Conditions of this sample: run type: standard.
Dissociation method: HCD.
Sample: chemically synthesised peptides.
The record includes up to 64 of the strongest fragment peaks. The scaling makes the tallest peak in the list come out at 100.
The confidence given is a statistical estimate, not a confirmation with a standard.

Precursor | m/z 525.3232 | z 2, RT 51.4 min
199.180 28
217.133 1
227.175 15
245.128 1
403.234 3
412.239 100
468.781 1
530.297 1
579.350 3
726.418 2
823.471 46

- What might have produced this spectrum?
  IIPFTIAFK
Match probability: 99%

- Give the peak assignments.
  * 412.24 = y7++
* 823.47 = y7
* 199.18 = a2
* 227.18 = b2
* 579.35 = y5
* 403.23 = y7-H2O++
* 726.42 = y6
* 468.78 = y8++
* 245.13 = internal-PF
* 217.13 = internal-PF-CO
* 530.30 = internal-PFTIA

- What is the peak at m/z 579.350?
  Peak m/z 579.350 -> y5: the last 5 residues (TIAFK), charge 1+.